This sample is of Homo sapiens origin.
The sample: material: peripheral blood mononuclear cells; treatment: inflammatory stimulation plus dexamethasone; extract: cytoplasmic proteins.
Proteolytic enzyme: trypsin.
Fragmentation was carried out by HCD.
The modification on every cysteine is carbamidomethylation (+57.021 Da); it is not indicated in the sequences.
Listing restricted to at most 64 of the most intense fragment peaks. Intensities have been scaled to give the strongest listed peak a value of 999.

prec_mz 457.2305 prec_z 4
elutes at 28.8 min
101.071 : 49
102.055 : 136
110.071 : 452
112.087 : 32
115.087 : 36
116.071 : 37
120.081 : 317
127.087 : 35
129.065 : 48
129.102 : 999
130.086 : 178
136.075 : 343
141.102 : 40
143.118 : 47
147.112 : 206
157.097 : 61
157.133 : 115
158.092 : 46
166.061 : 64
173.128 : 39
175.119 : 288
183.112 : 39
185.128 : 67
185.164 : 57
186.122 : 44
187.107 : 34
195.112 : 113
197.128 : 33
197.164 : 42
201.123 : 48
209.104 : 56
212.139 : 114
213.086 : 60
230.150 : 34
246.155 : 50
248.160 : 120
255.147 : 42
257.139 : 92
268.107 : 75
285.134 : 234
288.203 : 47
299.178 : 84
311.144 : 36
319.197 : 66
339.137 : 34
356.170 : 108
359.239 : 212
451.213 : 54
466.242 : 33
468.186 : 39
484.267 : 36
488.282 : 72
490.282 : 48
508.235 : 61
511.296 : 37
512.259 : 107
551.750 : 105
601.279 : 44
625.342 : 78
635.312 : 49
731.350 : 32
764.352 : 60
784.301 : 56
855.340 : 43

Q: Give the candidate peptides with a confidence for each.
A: GVFHAIVSGGHECGVATK
Confidence in the match: near certain

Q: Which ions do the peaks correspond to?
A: a_2 (129.102), immonium H (110.071), immonium F (120.081), internal FH (285.134), y_1 (147.112), y_1-17 (130.086), immonium E (102.055), y_2 (248.160), internal AI-28 (157.133), internal FHA (356.170), b_5 (512.259), y_11^2 (551.750), internal FH-28 (257.139), b_6 (625.342), internal AI (185.128), y_3 (319.197), b_2 (157.097), y_10^2 (508.235), y_7 (764.352), internal HA (209.104), y_8^2 (451.213), y_6 (635.312), y_4-17^2 (201.123), y_12^2 (601.279), y_2-17^2 (116.071), a_5 (484.267), y_2-18 (230.150), internal VS (187.107)

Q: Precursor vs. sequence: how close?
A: The deviation from the calculated m/z of 457.2308 is -0.7 ppm.

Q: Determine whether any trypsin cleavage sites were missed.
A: No, none.

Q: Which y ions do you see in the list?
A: y1, y2, y3, y6, y7, y8, y10, y11 and y12.

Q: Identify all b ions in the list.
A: b2, b5 and b6.